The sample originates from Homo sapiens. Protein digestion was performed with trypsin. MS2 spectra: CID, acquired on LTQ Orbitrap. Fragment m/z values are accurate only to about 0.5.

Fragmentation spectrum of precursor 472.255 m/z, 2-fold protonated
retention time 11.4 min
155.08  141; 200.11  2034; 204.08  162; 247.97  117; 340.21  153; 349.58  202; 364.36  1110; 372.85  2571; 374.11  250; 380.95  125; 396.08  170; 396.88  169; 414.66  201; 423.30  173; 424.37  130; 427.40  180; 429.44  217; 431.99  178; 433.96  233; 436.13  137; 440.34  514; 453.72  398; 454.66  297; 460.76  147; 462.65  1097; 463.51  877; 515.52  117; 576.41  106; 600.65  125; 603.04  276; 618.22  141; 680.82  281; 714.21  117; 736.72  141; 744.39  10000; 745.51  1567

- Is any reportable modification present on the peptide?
  Yes, it is modified: oxidation on M5.

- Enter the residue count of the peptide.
  Number of residues: 9.

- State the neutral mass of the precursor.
  In daltons, 942.495, from (m/z − 1.00728) × 2.

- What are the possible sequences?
  AKPAM[Oxidation]PQGK (98%)

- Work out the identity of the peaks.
  200.11 [b2], 372.85 [y7++], 429.44 [y4], 744.39 [y7], 745.51 [y7 M+1]